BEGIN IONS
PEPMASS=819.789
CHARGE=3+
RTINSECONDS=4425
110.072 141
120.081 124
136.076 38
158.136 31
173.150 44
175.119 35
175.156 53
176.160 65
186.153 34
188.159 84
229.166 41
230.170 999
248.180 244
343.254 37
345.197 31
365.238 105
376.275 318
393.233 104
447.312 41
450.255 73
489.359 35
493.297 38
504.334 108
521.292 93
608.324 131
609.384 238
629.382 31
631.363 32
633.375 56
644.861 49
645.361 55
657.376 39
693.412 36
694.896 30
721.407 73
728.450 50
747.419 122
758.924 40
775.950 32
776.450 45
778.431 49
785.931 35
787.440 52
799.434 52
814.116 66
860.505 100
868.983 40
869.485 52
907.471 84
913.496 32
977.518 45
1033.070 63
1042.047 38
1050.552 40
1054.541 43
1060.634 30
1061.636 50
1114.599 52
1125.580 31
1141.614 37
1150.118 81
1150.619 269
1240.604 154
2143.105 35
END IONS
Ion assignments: 376.275 y(1) +K[TMT6plex]; 504.334 y(2) +Q; 633.375 y(3) +E; 747.419 y(4) +N; 860.505 y(5) +L; 609.384 y(6)++ +K[TMT6plex]; 775.950 y(9)++ +FAD; 868.983 y(11)++ +GE; 1033.070 y(15)++; 393.233 b(1) +[TMT6plex]-Y; 450.255 b(2) +G; 521.292 b(3) +A; 608.324 b(4) +S; 721.407 b(5) +I; 778.431 b(6) +G; 907.471 b(7) +E; 1054.541 b(8) +F; 1125.580 b(9) +A; 1240.604 b(10) +D; 799.434 b(11)++ +K[TMT6plex]; 977.518 b(14)++ +LNE; 693.412 y(8)-H2O++; 365.238 a(1); 493.297 a(3); 814.116 p-NH3+++; 120.081 imm(F); 136.076 imm(Y); 230.170 intact tag; 776.450 y(9)++ isotope; 869.485 y(11)++ isotope
Best match: [TMT6plex]-YGASIGEFADK[TMT6plex]LNEQK[TMT6plex]
Est. probability: 99%
Chemical formula: C102[13C]12H180N23[15N]3O33 | Calculated monoisotopic mass: 2456.3520 Da | Explained intensity: 64% | Backbone bonds with an ion: 15 of 15 | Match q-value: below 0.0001 | Neutral mass: 2456.345 Da

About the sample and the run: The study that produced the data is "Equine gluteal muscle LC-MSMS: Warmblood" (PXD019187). The sample derives from Equus caballus. Experimental condition: strain: Warmblood; material: gluteus medius muscle; mixed groups: myofibrillar myopathy and control horses in one TMT10 set; extract: RIPA buffer protein extract, tryptic peptides. The proteins had been digested by trypsin. The instrument in this experiment was Q Exactive HF.